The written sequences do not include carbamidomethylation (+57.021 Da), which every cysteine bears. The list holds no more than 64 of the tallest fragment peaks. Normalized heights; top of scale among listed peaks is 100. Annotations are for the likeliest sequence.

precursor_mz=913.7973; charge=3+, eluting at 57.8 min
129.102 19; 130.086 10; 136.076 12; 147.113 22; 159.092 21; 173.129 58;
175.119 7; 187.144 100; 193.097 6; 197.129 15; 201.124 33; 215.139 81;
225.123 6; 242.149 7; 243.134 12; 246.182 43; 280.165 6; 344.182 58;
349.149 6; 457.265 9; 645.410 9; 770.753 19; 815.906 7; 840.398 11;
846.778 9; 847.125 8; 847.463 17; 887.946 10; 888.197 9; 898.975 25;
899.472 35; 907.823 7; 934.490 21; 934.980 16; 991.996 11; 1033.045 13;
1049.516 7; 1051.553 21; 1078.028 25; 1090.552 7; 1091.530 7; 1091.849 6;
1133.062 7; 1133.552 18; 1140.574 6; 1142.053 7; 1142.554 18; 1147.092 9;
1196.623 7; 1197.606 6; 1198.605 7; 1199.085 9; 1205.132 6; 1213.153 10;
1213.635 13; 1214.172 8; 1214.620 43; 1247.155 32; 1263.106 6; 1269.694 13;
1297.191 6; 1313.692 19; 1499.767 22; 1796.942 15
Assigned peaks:
y1 147.11
y2 246.18
y6 645.41
y8 847.46
y10 1051.55
y11 1214.62
y12 1313.69
y13 1499.77
y16 1796.94
y16^2+ 898.98
y17^2+ 934.49
y18^2+ 992.00
y19^2+ 1049.52
y20^2+ 1078.03
y21^2+ 1142.05
y22^2+ 1198.61
y23^2+ 1263.11
b2 215.14
b3 344.18
b4 457.27
y1-H2O 129.10
y1-NH3 130.09
y11-NH3 1197.61
y21-H2O^2+ 1133.06
y21-NH3^2+ 1133.55
b2-H2O 197.13
a2 187.14
int. SL-CO 173.13
int. SL 201.12
int. IE-H2O 225.12
int. IQ 242.15
int. IE 243.13
Y immonium 136.08
W immonium 159.09
y16^2+ iso1 899.47
y21^2+ iso1 1142.55
Putative peptide: TIEIQGDDAPSLWVYGFSDRVGSVK, 99%
Modifications: none
Calculated mass: 2738.3552 Da
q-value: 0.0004
From protein: Beta-crystallin B1 (CRYBB1, P53674)
Position in protein: 163-187
Order taken from the database: T1-I2, P10-L12, G16-F17, S18-D19, R20-S23

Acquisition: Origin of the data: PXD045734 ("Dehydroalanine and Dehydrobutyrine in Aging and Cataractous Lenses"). Organism of origin: Homo sapiens. Sample details: material: lens fiber cells; extract: urea-insoluble fraction; lens region: inner nucleus. Proteolysis: trypsin. Which instrument and fragmentation? Q Exactive and HCD.